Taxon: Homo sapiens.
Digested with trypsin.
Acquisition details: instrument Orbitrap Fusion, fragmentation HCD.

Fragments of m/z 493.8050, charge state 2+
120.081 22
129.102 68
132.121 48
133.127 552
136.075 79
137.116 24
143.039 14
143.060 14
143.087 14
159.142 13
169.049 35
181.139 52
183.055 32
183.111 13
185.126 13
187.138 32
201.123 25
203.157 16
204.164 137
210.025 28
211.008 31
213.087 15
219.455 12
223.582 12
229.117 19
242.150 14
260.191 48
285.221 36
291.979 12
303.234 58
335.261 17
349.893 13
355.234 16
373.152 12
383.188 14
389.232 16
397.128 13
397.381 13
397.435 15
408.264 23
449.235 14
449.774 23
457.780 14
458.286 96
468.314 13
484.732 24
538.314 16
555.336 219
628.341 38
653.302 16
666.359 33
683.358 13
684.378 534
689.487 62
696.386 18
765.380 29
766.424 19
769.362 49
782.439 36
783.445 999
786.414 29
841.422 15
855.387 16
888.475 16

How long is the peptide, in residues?
Peptide length = 8 residues.

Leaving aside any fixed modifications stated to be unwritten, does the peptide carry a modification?
Affirmative: a SILAC label on K2 and a heavy SILAC label on R8.

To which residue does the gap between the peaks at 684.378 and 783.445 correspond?
The gap comes to 99.067. The residue that fits is valine (V), residue mass 99.068.

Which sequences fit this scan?
AK(+4)VEFNIR(+6) - confident, 99%

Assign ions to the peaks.
181.139	y1
408.264	y3
555.336	y4
684.378	y5
783.445	y6
458.286	y7++
204.164	b2
303.234	b3
766.424	y6-NH3
449.774	y7-NH3++
187.138	b2-NH3
285.221	b3-H2O
201.123	internal-VE-CO
229.117	internal-VE
120.081	Imm-F

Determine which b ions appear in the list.
b2 and b3.

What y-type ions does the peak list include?
y1, y3, y4, y5, y6 and y7.